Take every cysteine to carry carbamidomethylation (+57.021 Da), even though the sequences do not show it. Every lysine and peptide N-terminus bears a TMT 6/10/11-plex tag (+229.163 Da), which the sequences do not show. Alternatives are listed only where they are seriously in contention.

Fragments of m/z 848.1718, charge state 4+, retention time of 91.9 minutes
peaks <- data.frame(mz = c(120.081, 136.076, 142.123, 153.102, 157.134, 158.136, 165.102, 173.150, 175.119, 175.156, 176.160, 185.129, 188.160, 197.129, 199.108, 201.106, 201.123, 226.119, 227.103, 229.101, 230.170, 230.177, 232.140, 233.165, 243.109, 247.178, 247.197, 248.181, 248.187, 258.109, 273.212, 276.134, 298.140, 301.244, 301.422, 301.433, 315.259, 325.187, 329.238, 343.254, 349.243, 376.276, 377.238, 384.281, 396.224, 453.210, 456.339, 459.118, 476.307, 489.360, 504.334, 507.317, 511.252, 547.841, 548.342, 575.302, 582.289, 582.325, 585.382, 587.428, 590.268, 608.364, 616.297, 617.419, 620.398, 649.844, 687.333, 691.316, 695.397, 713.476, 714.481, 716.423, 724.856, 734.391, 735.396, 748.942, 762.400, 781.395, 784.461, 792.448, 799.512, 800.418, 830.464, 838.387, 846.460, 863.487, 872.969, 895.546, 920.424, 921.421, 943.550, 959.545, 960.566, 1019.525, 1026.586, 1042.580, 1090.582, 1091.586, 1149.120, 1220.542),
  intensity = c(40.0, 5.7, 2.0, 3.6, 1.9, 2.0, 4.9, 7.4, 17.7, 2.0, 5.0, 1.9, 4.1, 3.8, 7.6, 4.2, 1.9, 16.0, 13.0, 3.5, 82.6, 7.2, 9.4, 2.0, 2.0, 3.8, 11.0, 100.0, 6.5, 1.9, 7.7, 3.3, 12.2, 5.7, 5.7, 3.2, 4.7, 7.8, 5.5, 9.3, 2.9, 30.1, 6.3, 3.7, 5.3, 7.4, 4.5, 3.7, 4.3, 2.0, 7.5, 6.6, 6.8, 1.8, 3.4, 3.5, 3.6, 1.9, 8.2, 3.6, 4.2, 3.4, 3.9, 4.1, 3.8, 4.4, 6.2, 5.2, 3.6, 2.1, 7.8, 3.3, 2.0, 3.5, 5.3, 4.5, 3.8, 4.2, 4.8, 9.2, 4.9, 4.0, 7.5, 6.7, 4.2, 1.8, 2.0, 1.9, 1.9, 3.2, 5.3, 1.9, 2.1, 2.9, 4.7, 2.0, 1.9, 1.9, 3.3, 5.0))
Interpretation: LLEMNLM[Oxidation]HAPQVADAILGNQM[Oxidation]FTHYDR
Certainty: 95%
Modifications: oxidation on M7 and oxidation on M21 | Molecular formula: C145[13C]4H234N39[15N]O44S3 | Precursor mass error: +0.3 ppm | Explained intensity: 33% | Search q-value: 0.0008 | Order taken from the database: H8-A9, P10-Q11, V12-M21, Y25-D26
Peak annotations: 230.170 whole tag, 120.081 immonium F, 175.119 y(1)+, 343.254 b(1)+, 585.382 b(3)+, 830.464 b(5)+, 453.210 y(3)+, 838.387 y(6)+, 136.076 immonium Y, 943.550 b(6)+, 691.316 y(5)+, 1220.542 y(10)-CH4SO+, 315.259 a(1)+, 1026.586 b(7)-CH4SO+, 456.339 b(2)+, 649.844 b(9)++, 590.268 y(4)+, 762.400 b(11)++, 716.423 b(4)+, 921.421 y(7)-CH4SO+, 1091.586 b(7)+ M+1, 1090.582 b(7)+

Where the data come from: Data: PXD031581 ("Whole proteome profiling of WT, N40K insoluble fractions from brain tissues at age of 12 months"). Organism: Mus musculus. The peptides result from digestion with trypsin. Spectra were recorded on Q Exactive HF using HCD fragmentation.